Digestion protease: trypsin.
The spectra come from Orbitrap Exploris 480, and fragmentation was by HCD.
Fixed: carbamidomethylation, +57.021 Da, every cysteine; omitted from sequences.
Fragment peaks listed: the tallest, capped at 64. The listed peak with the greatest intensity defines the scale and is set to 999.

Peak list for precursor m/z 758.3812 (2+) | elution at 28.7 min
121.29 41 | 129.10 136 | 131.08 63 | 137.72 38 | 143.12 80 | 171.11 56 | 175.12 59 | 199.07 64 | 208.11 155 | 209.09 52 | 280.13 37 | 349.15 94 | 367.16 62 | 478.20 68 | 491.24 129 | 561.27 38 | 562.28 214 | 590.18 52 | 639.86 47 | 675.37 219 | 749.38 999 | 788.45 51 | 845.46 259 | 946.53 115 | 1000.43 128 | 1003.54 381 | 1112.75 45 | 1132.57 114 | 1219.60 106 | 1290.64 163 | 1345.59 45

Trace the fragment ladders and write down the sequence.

From precursor m/z 758.3812 and charge 2+, the neutral mass comes to 1514.748 Da.

y series from the C-terminal end, starting value H2O + H+ (19.018):
y1 175.12: +156.10 = R
y(n) 491.24: +316.12 = a gap consistent with C(+57.02) + R
y(n) 562.28: +71.04 = A
y(n) 675.37: +113.09 = L/I
y(n) 788.45: +113.08 = L/I
y(n) 845.46: +57.01 = G
y(n) 946.53: +101.07 = T
y(n) 1003.54: +57.01 = G
y(n) 1132.57: +129.03 = E
y(n) 1219.60: +87.03 = S
y(n) 1290.64: +71.04 = A
From: last y ion; to: whole peptide (MH+); difference: 225.12 = a gap consistent with P + Q

Putting the steps together: <gap 225.12>ASEGTGLLA<gap 316.12>R. This is not a full sequence. Read L as L or I.

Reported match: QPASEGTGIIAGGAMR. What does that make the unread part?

Gap 225.12 -> QP (225.111)
Gap 316.12 -> GGAM (316.121)
Its calculated mass is 1514.751 Da, and the precursor gives 1514.748.

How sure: confident
Marked peaks:
mz,ion
143.12,int GI-CO
171.11,int GI
175.12,y1
208.11,b2-H2O
209.09,b2-NH3
280.13,b3-NH3
367.16,b4-NH3
491.24,y5
562.28,y6
675.37,y7
749.38,precursor-H2O^2+
788.45,y8
845.46,y9
946.53,y10
1003.54,y11
1132.57,y12
1219.60,y13
1290.64,y14